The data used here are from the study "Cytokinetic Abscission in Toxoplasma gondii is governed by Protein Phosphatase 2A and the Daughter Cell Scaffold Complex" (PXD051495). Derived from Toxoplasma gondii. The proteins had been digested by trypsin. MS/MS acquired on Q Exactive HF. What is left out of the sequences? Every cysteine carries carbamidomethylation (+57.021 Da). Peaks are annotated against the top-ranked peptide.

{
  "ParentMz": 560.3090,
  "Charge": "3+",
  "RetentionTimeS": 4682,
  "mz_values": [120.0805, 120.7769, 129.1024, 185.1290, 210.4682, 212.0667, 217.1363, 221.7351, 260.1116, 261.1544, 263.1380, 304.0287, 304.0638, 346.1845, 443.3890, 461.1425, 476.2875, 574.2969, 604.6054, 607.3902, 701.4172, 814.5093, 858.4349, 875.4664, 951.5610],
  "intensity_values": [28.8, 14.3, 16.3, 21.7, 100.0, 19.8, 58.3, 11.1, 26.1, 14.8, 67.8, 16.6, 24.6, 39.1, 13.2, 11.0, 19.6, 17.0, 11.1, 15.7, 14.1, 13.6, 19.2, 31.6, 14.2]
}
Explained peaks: 261.1544 is y2; 701.4172 is y6; 814.5093 is y7; 951.5610 is y8; 476.2875 is y8^2; 129.1024 is y1-H2O; 212.0667 is b2-NH3
First choice: NNETAVVHLLDVLNK
Confidence: 90%
Runners-up: -
Mods: none | Elemental formula: C73H123N21O24 | Error: +0.1 ppm | Intensity explained: 18% | Cleavages seen: 4 of 14 | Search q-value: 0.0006 | From protein: Anonymous antigen-1, putative (TGME49_312630, S8ERI9) | Organism: Toxoplasma gondii | Order not shown by the fragments: N1-V7, L10-L13, N14-K15